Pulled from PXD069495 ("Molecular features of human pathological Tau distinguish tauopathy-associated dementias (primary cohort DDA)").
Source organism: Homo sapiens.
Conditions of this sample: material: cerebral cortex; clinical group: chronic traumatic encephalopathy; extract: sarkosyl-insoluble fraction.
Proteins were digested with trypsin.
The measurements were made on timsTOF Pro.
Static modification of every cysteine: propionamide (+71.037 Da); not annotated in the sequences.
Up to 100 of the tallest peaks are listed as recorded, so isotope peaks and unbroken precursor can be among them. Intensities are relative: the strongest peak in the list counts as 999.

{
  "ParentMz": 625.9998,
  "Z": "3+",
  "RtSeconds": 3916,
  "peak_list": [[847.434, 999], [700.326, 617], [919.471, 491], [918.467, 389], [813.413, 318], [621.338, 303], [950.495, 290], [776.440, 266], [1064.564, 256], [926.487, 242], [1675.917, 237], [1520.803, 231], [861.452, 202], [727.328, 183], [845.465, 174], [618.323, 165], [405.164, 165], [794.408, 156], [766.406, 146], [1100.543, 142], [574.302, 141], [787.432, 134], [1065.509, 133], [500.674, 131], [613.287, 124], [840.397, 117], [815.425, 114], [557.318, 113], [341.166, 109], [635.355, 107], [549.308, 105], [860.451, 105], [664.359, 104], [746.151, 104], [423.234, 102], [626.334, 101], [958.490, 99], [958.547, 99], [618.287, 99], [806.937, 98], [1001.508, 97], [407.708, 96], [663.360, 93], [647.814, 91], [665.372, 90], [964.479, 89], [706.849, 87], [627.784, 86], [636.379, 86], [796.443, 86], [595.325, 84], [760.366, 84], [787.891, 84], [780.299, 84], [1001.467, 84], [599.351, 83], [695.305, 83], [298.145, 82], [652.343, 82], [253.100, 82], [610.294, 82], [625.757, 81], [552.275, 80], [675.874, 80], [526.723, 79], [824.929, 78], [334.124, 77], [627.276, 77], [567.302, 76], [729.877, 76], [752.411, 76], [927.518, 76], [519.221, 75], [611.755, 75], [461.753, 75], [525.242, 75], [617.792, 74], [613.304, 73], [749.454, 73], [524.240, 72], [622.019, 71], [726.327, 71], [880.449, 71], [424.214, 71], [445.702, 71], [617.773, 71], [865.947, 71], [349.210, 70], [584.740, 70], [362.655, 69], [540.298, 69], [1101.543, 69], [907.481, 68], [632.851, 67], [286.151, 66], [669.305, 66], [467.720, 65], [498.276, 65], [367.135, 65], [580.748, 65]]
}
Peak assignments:
y4: 498.276
y5 +D: 613.287
y6 +S: 700.326
y7 +L: 813.413
y8 +L: 926.487
y9 +C: 1100.543
y13: 1520.803
y15²⁺ +GA: 824.929
y16²⁺ +A: 860.451
b8: 663.360
b9 +L: 776.440
b10 +C: 950.495
y5-H2O²⁺: 298.145
y14-NH3²⁺: 787.891
y9 M+1: 1101.543
Interpretation: GVAGAHGLLCLLSDHVDK (0.99)
Modified residues: only the fixed ones
Chemical formula: C81H134N24O25S
Error: +5.5 ppm
Explained intensity: 22%
Cleavages seen: 10 of 17
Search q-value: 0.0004
Protein: Glyoxylate reductase/hydroxypyruvate reductase (GRHPR, Q9UBQ7)
Precursor neutral mass: 1874.978 Da